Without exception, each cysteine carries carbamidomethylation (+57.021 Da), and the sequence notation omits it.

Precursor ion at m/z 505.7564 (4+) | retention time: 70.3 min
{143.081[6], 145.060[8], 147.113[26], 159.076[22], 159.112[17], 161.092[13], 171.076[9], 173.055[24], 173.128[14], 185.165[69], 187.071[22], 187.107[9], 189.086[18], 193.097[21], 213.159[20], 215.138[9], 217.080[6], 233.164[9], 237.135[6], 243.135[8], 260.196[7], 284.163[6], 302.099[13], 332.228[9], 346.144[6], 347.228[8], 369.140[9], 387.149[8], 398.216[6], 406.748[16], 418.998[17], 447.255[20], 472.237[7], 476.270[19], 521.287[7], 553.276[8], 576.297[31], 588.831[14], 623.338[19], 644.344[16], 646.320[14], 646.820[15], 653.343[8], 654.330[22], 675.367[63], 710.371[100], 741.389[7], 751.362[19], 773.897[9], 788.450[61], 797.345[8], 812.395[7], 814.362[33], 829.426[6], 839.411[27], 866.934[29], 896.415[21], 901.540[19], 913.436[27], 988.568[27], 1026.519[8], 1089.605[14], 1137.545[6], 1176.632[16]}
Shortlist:
1) VSTGEGVVHQIVCGAQNHK [99%]
Chemical formula: C84H138N28O28S | Calculated mass: 2018.9956 Da | Precursor error: +0.4 ppm | Bond coverage: 10 of 18 | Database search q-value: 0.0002
Matched peaks: y1 (147.113) | a2 (159.112) | b2 (187.107) | y3 (398.216) | y11^2 (646.320) | y11^2 M+1 (646.820) | y6 (654.330) | y14^2 (773.897) | y7-NH3 (797.345) | y7 (814.362) | y15-H2O^2 (829.426) | y16^2 (866.934) | y8-NH3 (896.415) | y8 (913.436) | y9 (1026.519) | y10-NH3 (1137.545)

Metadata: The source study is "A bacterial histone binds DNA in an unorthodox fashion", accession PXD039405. Recorded for this sample: organism: Bdellovibrio bacteriovorus; material: cells; extract: whole cell extract; method: Q Exactive, HCD, 120 min gradient. The protein sample was treated with trypsin for digestion. The experiment used HCD for fragmentation.